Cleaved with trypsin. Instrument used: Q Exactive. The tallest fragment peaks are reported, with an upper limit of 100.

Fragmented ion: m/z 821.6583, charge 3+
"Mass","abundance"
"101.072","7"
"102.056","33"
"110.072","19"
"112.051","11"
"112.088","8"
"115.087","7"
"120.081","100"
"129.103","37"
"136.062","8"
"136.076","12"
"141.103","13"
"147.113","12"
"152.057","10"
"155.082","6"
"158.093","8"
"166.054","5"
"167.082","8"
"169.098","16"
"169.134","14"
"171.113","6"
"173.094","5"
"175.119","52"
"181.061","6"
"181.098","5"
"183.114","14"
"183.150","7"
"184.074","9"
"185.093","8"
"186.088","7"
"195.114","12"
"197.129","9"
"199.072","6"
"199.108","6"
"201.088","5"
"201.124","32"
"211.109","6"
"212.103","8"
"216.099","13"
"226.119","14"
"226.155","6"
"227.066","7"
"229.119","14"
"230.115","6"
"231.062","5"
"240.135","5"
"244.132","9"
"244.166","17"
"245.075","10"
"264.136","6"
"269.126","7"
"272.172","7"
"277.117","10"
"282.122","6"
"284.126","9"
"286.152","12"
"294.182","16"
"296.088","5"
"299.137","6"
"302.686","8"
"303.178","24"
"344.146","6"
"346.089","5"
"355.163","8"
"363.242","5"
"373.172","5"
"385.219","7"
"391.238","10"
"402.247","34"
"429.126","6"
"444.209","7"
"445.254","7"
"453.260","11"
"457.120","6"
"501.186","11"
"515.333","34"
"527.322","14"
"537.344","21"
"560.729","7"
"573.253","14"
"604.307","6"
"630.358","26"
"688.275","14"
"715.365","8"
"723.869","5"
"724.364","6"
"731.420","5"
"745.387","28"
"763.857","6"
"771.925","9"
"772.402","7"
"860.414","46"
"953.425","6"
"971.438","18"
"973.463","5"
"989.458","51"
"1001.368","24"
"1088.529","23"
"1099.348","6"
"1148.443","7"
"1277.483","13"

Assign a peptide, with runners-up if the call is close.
{"KDEAEDES[Phospho]DFEVEDDDIVQR": "near certain"}

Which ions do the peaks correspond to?
| m/z | ion |
|---|---|
| 175.119 | y(1) +R |
| 303.178 | y(2) +Q |
| 402.247 | y(3) +V |
| 515.333 | y(4) +I |
| 630.358 | y(5) +D |
| 745.387 | y(6) +D |
| 860.414 | y(7) +D |
| 989.458 | y(8) +E |
| 1088.529 | y(9) +V |
| 244.132 | b(2) +KD |
| 373.172 | b(3) +E |
| 444.209 | b(4) +A |
| 573.253 | b(5) +E |
| 688.275 | b(6) +D |
| 1099.348 | b(9) +ES[Phospho]D |
| 158.093 | y(1)-NH3 |
| 286.152 | y(2)-NH3 |
| 385.219 | y(3)-NH3 |
| 971.438 | y(8)-H2O |
| 226.119 | b(2)-H2O |
| 355.163 | b(3)-H2O |
| 1001.368 | b(9)-H3PO4 |
| 501.186 | b(9)-H3PO4^2+ |
| 1148.443 | b(10)-H3PO4 |
| 1277.483 | b(11)-H3PO4 |
| 173.094 | internal-EA-CO |
| 201.088 | internal-EA |
| 201.124 | internal-EV-CO |
| 211.109 | internal-EV-H2O |
| 227.066 | internal-DE-H2O |
| 229.119 | internal-EV |
| 231.062 | internal-DD |
| 245.075 | internal-DE |
| 277.117 | internal-FE |
| 344.146 | internal-VED |
| 346.089 | internal-DDD |
| 101.072 | imm. Q |
| 102.056 | imm. E |
| 112.088 | imm. R-NH3 |
| 120.081 | imm. F |

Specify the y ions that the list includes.
y1, y2, y3, y4, y5, y6, y7, y8 and y9.

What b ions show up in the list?
b2, b3, b4, b5, b6 and b9.

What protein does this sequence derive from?
Pre-rRNA processing protein Esf1 (NCU04485, Q7RYC2), residues 102 to 121.